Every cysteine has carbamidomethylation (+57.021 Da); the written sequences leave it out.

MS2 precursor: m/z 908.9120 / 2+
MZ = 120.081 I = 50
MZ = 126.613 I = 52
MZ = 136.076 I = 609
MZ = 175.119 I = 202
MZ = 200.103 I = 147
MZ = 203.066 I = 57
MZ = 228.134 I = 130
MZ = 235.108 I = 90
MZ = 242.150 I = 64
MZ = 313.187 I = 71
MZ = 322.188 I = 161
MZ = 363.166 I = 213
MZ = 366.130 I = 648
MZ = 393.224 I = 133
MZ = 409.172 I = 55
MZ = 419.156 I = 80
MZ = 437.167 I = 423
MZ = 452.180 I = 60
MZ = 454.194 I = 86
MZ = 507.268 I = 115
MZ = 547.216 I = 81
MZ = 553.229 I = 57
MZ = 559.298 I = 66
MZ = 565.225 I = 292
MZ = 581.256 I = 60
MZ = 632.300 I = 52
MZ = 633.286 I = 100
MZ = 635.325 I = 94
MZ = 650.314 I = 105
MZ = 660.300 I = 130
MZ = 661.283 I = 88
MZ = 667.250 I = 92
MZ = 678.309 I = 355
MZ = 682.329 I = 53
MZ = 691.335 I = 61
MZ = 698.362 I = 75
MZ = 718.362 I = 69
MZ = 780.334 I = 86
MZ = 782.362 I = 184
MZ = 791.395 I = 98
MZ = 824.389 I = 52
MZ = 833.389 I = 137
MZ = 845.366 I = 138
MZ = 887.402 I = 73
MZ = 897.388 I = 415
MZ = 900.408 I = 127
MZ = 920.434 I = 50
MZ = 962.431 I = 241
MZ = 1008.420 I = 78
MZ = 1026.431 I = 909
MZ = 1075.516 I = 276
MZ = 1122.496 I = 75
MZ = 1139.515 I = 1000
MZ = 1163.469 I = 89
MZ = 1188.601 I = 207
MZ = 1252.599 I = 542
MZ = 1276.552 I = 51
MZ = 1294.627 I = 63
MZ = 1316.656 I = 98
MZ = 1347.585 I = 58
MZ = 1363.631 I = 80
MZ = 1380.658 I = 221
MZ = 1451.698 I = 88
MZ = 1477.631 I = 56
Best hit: SDYAQLLEDM[Oxidation]QNAFR
Posterior probability: 0.99
Competing matches: nothing close
Modifications: oxidation on M10
Formula: C77H117N21O28S
Error: -0.2 ppm
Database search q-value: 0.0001
Precursor neutral mass: 1815.809 Da
Fragment annotation: imm(F) = 120.081, imm(Y) = 136.076, y1 = 175.119, internal-AQ = 200.103, b2 = 203.066, internal-YA = 235.108, internal-QL = 242.150, internal-AQL = 313.187, y2 = 322.188, internal-YAQ = 363.166, b3 = 366.130, y3 = 393.224, a4 = 409.172, b4-H2O = 419.156, b4 = 437.167, y4 = 507.268, b5-H2O = 547.216, b5 = 565.225, y5 = 635.325, a6 = 650.314, b6-H2O = 660.300, b6-NH3 = 661.283, b6 = 678.309, y6-CH4SO = 718.362, y6 = 782.362, b7 = 791.395, y7-CH4SO = 833.389, y7 = 897.388, b8 = 920.434, y8-CH4SO = 962.431, y8-H2O = 1008.420, y8 = 1026.431, y9-CH4SO = 1075.516, y9-NH3 = 1122.496, y9 = 1139.515, y10-CH4SO = 1188.601, y10 = 1252.599, y11-CH4SO = 1316.656, y11-NH3 = 1363.631, y11 = 1380.658, y12 = 1451.698, b13-H2O = 1477.631

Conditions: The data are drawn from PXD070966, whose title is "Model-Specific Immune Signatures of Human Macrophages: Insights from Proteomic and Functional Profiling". Sample from Homo sapiens. Sample details: material: PBMC-derived macrophages; treatment: untreated; time: 48 h; medium: RPMI-1640 with 5% human serum and M-CSF. Proteolysis: trypsin. Spectra from Orbitrap Exploris 480, fragmentation method HCD.